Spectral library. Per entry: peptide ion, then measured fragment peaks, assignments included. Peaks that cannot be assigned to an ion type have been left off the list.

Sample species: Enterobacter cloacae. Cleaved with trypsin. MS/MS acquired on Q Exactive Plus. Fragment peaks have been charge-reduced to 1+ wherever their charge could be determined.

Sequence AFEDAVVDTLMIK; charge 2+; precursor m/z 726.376
102.055 4 imm(E)
120.081 100 imm(F)
129.103 14 y(1)-18
130.087 9 y(1)-17
143.118 4 int(AV-28)
147.113 18 y(1)
171.113 5 int(AV)
187.145 18 int(TL-28)
191.119 99 a(2)
197.130 6 int(TL-18)
215.139 8 int(TL)
219.114 50 b(2)
245.078 7 int(ED)
249.124 5 int(FE-28)
260.198 8 y(2)
277.119 12 int(FE)
286.140 4 int(DAV)
298.106 4 int(EDA-18)
312.156 4 int(DTL-18)
316.116 12 int(EDA)
330.168 4 int(DTL)
348.157 7 b(3)
391.239 14 y(3)
392.144 9 int(FED)
429.234 5 int(VDTL)
461.211 6 int(DTLM)
463.181 13 b(4)
504.323 5 y(4)
534.222 12 b(5)
605.374 20 y(5)
720.398 35 y(6)
819.469 67 y(7)
918.538 42 y(8)
989.575 22 y(9)
1104.604 36 y(10)
1215.626 7 y(11)-18
1233.651 29 y(11)
Posterior probability: 99%

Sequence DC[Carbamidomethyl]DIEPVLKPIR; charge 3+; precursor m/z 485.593
102.056 2 imm(E)
169.134 7 int(PV-28)
175.119 12 y(1)
197.129 6 int(PV)
201.124 21 int(DI-28)
215.140 4 int(IE-28)
229.118 9 int(DI)
243.134 3 int(IE)
248.070 5 a(2)
276.065 9 b(2)
310.212 3 int(PVL)
358.161 2 int(DIE)
385.256 18 y(3)
391.092 5 b(3)
513.352 12 y(4)
626.435 20 y(5)
725.502 7 y(6)
822.558 100 y(7)
933.590 28 y(8)-18
951.604 11 y(8)
1064.687 7 y(9)
1179.714 16 y(10)
1321.725 2 y(11)-18
Posterior probability: 99%

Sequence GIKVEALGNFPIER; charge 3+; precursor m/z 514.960
120.081 100 imm(F)
143.118 19 a(2)
171.113 8 b(2)
175.119 37 y(1)
304.162 13 y(2)
398.278 7 b(4)
417.247 32 y(3)
428.250 21 int(KVEA)
497.273 13 y(4)-17
661.369 22 y(5)
711.442 8 b(7)
768.462 10 b(8)
775.412 11 y(6)
815.405 34 y(7)-17
832.433 24 y(7)
882.506 20 b(9)
Posterior probability: 99%

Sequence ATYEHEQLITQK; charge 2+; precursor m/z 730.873
101.071 32 imm(Q)
102.056 13 imm(E)
110.072 28 imm(H)
129.103 68 y(1)-18
130.086 29 y(1)-17
136.076 85 imm(Y)
145.098 9 a(2)
147.113 49 y(1)
173.092 17 b(2)
230.114 24 int(TQ)
257.161 14 y(2)-18
258.145 25 y(2)-17
275.173 13 y(2)
318.146 16 b(3)-18
376.220 76 y(3)
489.304 19 y(4)
498.778 27 y(8)^2+
602.260 21 b(5)
644.828 32 y(10)^2+
859.493 14 y(7)
972.443 100 b(8)
996.545 25 y(8)
1085.520 24 b(9)
1125.587 13 y(9)
1168.555 23 b(10)-18
Posterior probability: 99%